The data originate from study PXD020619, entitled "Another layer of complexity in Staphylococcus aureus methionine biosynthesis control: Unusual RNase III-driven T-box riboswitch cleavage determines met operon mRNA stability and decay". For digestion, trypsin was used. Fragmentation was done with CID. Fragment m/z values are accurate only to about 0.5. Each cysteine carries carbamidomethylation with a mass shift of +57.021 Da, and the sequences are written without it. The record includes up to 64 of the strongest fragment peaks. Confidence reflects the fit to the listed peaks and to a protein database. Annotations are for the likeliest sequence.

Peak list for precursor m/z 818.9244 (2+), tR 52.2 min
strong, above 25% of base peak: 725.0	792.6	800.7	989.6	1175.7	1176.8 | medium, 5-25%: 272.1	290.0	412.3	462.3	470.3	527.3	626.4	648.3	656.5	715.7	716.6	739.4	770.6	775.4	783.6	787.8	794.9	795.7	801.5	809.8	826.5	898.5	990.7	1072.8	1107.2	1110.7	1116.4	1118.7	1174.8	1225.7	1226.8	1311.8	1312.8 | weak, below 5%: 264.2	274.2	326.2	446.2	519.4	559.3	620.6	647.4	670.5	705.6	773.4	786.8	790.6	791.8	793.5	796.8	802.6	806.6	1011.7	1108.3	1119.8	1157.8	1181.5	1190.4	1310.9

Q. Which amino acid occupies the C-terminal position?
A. It is arginine (R).

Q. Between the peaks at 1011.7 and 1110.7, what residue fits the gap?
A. The separation is 99.0, consistent with valine (V) at residue mass 99.1.

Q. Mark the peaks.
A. 412.3: y3 +LNR[Label:13C(6)15N(4)], 527.3: y4 +D, 626.4: y5 +V, 739.4: y6 +L, 826.5: y7 +S, 989.6: y8 +Y, 1118.7: y9 +E, 1175.7: y10 +G, 1311.8: y11 +K[Label:13C(6)15N(2)], 656.5: y11 2+, 725.0: y12 2+ +H, 326.2: b3 +STH, 462.3: b4 +K[Label:13C(6)15N(2)], 519.4: b5 +G, 648.3: b6 +E, 898.5: b8 +YS, 1011.7: b9 +L, 1110.7: b10 +V, 1225.7: b11 +D, 1157.8: y10-H2O, 990.7: y8 M+1, 1119.8: y9 M+1, 1176.8: y10 M+1, 1226.8: b11 M+1, 1312.8: y11 M+1

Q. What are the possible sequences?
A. STHK[Label:13C(6)15N(2)]GEYSLVDLNR[Label:13C(6)15N(4)]
Assignment confidence: 0.99
Other possibilities: nothing close

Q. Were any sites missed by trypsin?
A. The peptide contains none.